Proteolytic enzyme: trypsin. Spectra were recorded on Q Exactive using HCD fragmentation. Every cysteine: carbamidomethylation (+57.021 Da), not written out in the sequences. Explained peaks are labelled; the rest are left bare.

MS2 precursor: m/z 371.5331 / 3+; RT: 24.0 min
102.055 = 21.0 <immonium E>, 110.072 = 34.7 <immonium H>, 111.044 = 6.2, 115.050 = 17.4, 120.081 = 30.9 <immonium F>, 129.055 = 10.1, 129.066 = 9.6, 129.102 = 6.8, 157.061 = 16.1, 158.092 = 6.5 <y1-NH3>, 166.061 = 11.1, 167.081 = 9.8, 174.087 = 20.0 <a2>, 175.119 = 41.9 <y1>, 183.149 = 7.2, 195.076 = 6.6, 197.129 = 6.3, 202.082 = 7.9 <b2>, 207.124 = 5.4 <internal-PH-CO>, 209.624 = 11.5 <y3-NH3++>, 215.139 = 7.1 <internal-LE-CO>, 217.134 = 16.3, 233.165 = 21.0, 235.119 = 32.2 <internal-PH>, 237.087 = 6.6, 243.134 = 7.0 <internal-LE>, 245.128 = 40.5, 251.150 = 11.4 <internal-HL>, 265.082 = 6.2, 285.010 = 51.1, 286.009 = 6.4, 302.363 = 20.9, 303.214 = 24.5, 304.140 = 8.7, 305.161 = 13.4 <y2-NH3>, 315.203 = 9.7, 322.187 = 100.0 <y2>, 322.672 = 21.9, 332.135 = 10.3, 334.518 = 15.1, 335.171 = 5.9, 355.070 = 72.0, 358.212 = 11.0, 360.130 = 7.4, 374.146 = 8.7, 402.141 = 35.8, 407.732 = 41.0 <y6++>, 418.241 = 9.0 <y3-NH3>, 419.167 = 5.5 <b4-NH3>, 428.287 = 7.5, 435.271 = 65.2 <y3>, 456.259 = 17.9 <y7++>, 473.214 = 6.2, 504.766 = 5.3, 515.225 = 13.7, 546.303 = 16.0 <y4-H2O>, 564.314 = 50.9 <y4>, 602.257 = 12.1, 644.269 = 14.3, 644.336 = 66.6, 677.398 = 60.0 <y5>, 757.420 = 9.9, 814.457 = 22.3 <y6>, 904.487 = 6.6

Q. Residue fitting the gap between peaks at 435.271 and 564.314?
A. The spacing of 129.043 matches glutamate (E), whose residue mass is 129.043.

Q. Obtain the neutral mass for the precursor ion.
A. Computed: 1111.577 Da. Method: (m/z − 1.00728) × 3.

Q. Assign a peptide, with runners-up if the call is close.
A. NSPHLEIFR (very high)
Likely co-fragmented peptide: LPFIPEDKR, charge 3, m/z 372.21; its peaks: y2 at 303.214; b3 at 358.212; y5 at 644.336; y6 at 757.420; y7 at 904.487